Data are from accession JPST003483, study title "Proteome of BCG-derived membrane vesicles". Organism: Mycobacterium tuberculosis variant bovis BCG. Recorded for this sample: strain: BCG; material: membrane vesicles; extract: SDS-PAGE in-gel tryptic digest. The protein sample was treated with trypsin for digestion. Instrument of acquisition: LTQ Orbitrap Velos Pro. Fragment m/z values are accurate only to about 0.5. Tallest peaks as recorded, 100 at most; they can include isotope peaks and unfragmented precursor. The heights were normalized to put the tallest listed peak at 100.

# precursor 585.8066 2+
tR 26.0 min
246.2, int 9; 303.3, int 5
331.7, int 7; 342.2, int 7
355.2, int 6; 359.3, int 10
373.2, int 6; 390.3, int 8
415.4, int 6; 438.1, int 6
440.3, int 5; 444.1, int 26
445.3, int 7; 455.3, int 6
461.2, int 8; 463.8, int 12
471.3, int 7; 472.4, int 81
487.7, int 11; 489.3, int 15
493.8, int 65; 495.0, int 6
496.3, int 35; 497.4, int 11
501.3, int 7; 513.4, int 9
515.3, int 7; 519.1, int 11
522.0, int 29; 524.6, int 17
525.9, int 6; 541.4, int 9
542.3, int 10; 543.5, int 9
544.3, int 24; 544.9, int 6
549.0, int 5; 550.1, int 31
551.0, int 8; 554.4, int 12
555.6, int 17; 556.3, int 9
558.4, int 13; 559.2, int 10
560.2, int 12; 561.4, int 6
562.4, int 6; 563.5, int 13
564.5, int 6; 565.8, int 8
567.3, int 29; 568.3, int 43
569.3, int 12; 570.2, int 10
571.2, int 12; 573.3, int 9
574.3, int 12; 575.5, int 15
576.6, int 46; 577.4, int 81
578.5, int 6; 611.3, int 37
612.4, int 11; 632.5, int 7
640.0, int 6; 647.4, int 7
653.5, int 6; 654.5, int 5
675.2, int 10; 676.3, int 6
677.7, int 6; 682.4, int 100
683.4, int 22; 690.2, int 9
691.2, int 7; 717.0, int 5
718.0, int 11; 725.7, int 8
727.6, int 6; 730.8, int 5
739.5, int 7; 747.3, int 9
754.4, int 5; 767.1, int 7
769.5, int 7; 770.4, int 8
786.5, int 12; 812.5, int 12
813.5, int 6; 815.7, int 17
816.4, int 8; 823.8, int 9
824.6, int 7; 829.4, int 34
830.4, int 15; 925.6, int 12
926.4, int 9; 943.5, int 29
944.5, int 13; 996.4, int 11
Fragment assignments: 246.2 y2, 342.2 b4, 359.3 y3, 471.3 b5-H2O, 472.4 y8++, 489.3 b5, 496.3 y4, 497.4 y4 isotope, 522.0 y9++, 542.3 b6-H2O, 560.2 b6, 561.4 b6 isotope, 576.6 precursor-H2O++, 611.3 y5, 612.4 y5 isotope, 682.4 y6, 683.4 y6 isotope, 812.5 b8 or y7-NH3, 829.4 y7, 830.4 y7 isotope, 943.5 y8, 944.5 y8 isotope, 996.4 b10
Assignment: AGVNFADHLAR [0.99]
PTMs: none; Elemental formula: C51H79N17O15; Calculated monoisotopic mass: 1169.5942 Da; Explained intensity: 39%; Neutral mass: 1169.599 Da; Order taken from the database: A1-G2